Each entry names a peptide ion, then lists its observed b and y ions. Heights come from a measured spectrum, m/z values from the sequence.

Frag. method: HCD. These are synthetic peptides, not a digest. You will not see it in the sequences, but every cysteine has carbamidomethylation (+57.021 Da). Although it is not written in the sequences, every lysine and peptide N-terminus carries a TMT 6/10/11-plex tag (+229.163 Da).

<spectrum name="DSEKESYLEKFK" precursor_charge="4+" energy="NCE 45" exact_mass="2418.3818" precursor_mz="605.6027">
<mz>345.197 376.276 432.229 440.805 458.280 459.768 505.326 523.344 524.290 561.272 561.868 567.806 620.380 633.022 643.400 649.337 686.916 692.405 705.879 770.401 1009.645 1047.572 1134.604</mz>
<height>0.88 1.00 0.13 0.16 0.03 0.06 0.09 0.62 0.11 0.26 0.06 0.25 0.04 0.03 0.05 0.16 0.08 0.13 0.09 0.13 0.04 0.05 0.04</height>
<ion>"b(1)+" "y(1)+" "b(2)+" "y(3)++" "y(7)+++" "b(4)++" "y(4)++" "y(2)+" "b(5)++" "b(3)+" "y(5)++" "b(6)++" "y(9)+++" "b(10)+++" "y(6)++" "b(7)++" "y(7)++" "y(11)+++" "b(8)++" "b(9)++" "y(4)+" "b(5)+" "b(6)+"</ion>
</spectrum>

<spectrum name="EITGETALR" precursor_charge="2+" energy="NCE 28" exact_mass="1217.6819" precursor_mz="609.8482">
<mz>175.119 288.203 359.213 460.288 472.297 573.345 589.330 630.366 646.352 747.400 759.409 860.456 931.493 1044.578</mz>
<height>1.00 0.05 0.58 0.72 0.26 0.18 0.10 0.10 0.14 0.23 0.51 0.50 0.44 0.28</height>
<ion>"y(1)+" "y(2)+" "b(1)+" "y(4)+" "b(2)+" "b(3)+" "y(5)+" "b(4)+" "y(6)+" "y(7)+" "b(5)+" "b(6)+" "b(7)+" "b(8)+"</ion>
</spectrum>

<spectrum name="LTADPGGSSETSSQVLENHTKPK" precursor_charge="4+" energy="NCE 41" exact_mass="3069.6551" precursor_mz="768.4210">
<mz>343.254 376.276 415.797 444.302 466.321 473.328 515.339 534.850 591.872 630.366 656.393 712.935 727.419 762.469 784.440 826.498 830.586 841.462 870.014 913.530 928.494 931.634 964.054 1015.526 1068.693 1144.568 1182.736 1311.779</mz>
<height>0.09 0.09 0.03 0.08 0.07 0.35 0.10 0.08 0.07 1.00 0.07 0.13 0.02 0.06 0.09 0.02 0.04 0.11 0.03 0.04 0.06 0.07 0.01 0.04 0.03 0.03 0.01 0.02</height>
<ion>"b(1)+" "y(1)+" "y(3)++" "b(2)+" "y(4)++" "y(2)+" "b(3)+" "y(5)++" "y(6)++" "b(4)+" "y(7)++" "y(8)++" "b(5)+" "y(9)++" "b(6)+" "y(10)++" "y(3)+" "b(7)+" "y(11)++" "y(12)++" "b(8)+" "y(4)+" "y(13)++" "b(9)+" "y(5)+" "b(10)+" "y(6)+" "y(7)+"</ion>
</spectrum>

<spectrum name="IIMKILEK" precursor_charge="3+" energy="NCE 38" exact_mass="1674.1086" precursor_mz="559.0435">
<mz>343.254 376.276 456.338 472.822 505.318 529.364 544.876 585.906 610.396 618.402 650.427 666.938 731.486</mz>
<height>0.44 0.78 0.22 0.33 0.33 0.33 0.22 0.22 0.22 0.44 0.33 1.00 0.67</height>
<ion>"b(1)+" "y(1)+" "b(2)+" "b(4)++" "y(2)+" "b(5)++" "y(5)++" "b(6)++" "y(6)++" "y(3)+" "b(7)++" "y(7)++" "y(4)+"</ion>
</spectrum>

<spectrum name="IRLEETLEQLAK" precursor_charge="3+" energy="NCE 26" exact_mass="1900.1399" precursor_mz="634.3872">
<mz>280.702 344.731 371.245 376.276 409.253 435.766 447.313 486.290 542.832 560.397 607.353 671.382 688.456 727.924 763.443 817.498 1031.630 1213.699 1341.758</mz>
<height>0.03 0.05 0.06 0.27 0.03 0.07 0.82 0.07 0.19 0.39 0.71 0.98 0.29 1.00 0.27 0.11 0.04 0.08 0.03</height>
<ion>"y(3)++" "y(4)++" "b(4)++" "y(1)+" "y(5)++" "b(5)++" "y(2)+" "b(6)++" "b(7)++" "y(3)+" "b(8)++" "b(9)++" "y(4)+" "b(10)++" "b(11)++" "y(5)+" "y(7)+" "b(8)+" "b(9)+"</ion>
</spectrum>

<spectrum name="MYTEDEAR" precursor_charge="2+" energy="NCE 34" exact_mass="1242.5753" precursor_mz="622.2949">
<mz>175.119 246.156 361.211 375.199 490.226 524.274 619.268 625.322 720.316 754.364 869.391 883.379 998.434 1069.471</mz>
<height>0.53 0.52 0.31 0.85 0.15 0.21 0.03 0.14 0.10 0.24 1.00 0.29 0.52 0.23</height>
<ion>"y(1)+" "y(2)+" "b(1)+" "y(3)+" "y(4)+" "b(2)+" "y(5)+" "b(3)+" "y(6)+" "b(4)+" "b(5)+" "y(7)+" "b(6)+" "b(7)+"</ion>
</spectrum>

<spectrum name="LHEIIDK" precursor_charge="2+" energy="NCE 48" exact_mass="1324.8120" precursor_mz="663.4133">
<mz>343.254 376.276 480.313 491.303 604.387 609.356 717.471 722.440 835.524 846.513 950.551 983.572</mz>
<height>1.00 0.97 0.55 0.32 0.25 0.73 0.13 0.13 0.03 0.09 0.04 0.02</height>
<ion>"b(1)+" "y(1)+" "b(2)+" "y(2)+" "y(3)+" "b(3)+" "y(4)+" "b(4)+" "b(5)+" "y(5)+" "b(6)+" "y(6)+"</ion>
</spectrum>

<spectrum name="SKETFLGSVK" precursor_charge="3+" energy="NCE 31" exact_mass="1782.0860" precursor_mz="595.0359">
<mz>337.734 376.276 402.255 452.779 475.344 526.313 562.376 582.855 611.366 619.398 654.882 704.416 732.482 733.953 879.550 980.598 1051.619 1407.825</mz>
<height>0.02 0.24 0.22 0.31 0.12 0.70 0.17 1.00 0.40 0.76 0.26 0.15 0.29 0.09 0.11 0.11 0.03 0.02</height>
<ion>"b(2)++" "y(1)+" "b(3)++" "b(4)++" "y(2)+" "b(5)++" "y(3)+" "b(6)++" "b(7)++" "y(4)+" "b(8)++" "b(9)++" "y(5)+" "y(9)++" "y(6)+" "y(7)+" "b(5)+" "b(9)+"</ion>
</spectrum>